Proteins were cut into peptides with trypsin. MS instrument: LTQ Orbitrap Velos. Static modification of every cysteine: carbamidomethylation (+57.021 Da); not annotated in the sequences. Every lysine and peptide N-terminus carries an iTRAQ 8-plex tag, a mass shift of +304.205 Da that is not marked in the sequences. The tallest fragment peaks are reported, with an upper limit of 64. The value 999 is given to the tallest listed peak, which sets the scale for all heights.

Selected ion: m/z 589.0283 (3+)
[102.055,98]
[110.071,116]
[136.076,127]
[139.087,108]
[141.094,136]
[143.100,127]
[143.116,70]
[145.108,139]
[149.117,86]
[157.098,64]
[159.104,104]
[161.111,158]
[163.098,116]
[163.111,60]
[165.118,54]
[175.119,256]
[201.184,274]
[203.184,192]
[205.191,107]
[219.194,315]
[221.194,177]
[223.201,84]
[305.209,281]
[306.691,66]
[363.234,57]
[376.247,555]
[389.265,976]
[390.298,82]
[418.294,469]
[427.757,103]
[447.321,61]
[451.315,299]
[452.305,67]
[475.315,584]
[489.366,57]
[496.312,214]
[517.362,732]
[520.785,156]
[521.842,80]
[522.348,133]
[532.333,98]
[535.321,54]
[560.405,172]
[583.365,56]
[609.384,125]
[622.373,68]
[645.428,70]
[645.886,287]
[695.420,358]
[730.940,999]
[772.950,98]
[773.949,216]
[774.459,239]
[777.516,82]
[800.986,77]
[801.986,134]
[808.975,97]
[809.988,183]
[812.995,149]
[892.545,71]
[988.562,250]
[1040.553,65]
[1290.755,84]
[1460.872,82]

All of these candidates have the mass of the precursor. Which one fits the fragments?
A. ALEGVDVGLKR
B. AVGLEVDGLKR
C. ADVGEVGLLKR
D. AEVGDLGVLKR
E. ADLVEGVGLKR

Answer: B
Per candidate, the matched b and y ions number 8 for A, 14 for B, 3 for C, 3 for D and 6 for E.

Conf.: 0.99
Labelled peaks: 102.06 -> imm. E; 175.12 -> y1; 305.21 -> whole tag; 376.25 -> b1; 389.27 -> y4++; 447.32 -> a2; 475.32 -> b2; 496.31 -> y6++; 532.33 -> b3; 583.37 -> precursor-NH3+++; 645.43 -> b4; 645.89 -> y9++; 695.42 -> y10++; 774.46 -> b5; 777.52 -> y4; 892.55 -> y5; 988.56 -> b7; 1290.76 -> y9